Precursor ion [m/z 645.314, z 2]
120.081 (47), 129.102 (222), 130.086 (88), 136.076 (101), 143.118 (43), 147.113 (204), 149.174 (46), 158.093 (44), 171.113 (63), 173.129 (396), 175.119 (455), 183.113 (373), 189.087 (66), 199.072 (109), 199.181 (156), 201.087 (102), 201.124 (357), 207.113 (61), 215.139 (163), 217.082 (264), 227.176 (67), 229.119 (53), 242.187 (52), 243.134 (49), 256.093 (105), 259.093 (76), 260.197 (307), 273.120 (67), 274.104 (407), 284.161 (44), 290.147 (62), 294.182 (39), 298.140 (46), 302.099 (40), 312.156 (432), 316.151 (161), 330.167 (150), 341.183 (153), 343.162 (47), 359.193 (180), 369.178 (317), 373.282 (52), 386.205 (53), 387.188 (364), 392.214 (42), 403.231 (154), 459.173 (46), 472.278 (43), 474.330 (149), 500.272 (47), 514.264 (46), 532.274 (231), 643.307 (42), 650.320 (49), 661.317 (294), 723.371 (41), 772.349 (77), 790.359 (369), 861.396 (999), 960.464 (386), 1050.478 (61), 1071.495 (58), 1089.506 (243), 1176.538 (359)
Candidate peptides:
  ISEVAEEELDR [99%]
Modified residues: none
Formula: C53H88N14O23
Calculated mass: 1288.6147 Da
Measured neutral mass: 1288.613 Da
Residues whose order the peaks leave open: none
Identified fragments:
ion	m/z
y1	175.119
y2	290.147
y3	403.231
y4	532.274
y5	661.317
y6	790.359
y7	861.396
y8	960.464
y9	1089.506
y10	1176.538
b2	201.124
b3	330.167
b5	500.272
y1-17	158.093
y2-17	273.120
y3-17	386.205
y4-18	514.264
y5-18	643.307
y6-18	772.349
y9-18	1071.495
b2-18	183.113
b3-18	312.156
a2	173.129
a5	472.278
int(VA-28)	143.118
int(VA)	171.113
int(SE-28)	189.087
int(SE-18)	199.072
int(AE)	201.087
int(EL-28)	215.139
int(SE)	217.082
int(EV)	229.119
int(EL)	243.134
int(EE)	259.093
int(SEV-18)	298.140
int(SEV)	316.151
int(SEVA)	387.188
int(AEEE)	459.173

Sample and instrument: Material from Fusobacterium nucleatum subsp. nucleatum ATCC 23726 was analysed. Conditions of this sample: strain: ATCC 23726; material: cells; genome: NZ_CP028109.1. Cleavage enzyme: trypsin. Fragmentation: HCD; instrument: Orbitrap Fusion.